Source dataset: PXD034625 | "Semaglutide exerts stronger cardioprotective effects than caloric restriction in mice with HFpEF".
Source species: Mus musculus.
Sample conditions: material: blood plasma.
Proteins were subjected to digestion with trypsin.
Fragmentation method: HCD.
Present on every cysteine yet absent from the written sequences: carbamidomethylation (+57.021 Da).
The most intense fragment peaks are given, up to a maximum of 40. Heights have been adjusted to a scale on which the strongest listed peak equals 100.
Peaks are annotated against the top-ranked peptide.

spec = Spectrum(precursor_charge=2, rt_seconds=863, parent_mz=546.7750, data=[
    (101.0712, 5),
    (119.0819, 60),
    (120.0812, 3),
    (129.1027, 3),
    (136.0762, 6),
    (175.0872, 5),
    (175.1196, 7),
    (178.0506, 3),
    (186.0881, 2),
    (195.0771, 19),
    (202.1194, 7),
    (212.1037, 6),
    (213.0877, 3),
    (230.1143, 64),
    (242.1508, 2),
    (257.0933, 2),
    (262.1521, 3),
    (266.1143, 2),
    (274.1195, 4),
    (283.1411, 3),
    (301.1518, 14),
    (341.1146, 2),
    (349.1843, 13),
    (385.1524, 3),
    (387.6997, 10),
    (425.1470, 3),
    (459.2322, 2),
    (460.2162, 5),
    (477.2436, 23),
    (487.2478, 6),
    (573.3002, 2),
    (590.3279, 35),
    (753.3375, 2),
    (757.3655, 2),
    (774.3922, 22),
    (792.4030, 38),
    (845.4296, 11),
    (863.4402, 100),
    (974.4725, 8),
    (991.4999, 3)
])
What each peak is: y7 863.44, b2 230.11, y6 792.40, y5 590.33, y4 477.24, y6-H2O 774.39, b3 301.15, y3 349.18, y7-H2O 845.43, y6-H2O++ 387.70, y8-NH3 974.47, y1 175.12, a2 202.12, b2-H2O 212.10, y8-H2O++ 487.25, imm Q 101.07, y4-NH3 460.22, int. AW(ox) 274.12, b2-NH3 213.09, y2 262.15, y8 991.50, b3-H2O 283.14, y4-H2O 459.23, int. LQ 242.15, y5-NH3 573.30
Best hit: TQAW(ox)LQSSR
ID confidence: 90%
Mods: oxidation on W4
Molecular formula: C46H73N15O16
Mass error: -0.5 ppm
Intensity explained: 77%
Bonds covered: 8 of 8
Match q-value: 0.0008
Protein match: Apolipoprotein C-IV (Apoc4, Q61268)
Residues: 94-102
Organism: Mus musculus
Neutral mass: 1091.535 Da
Order taken from the database: none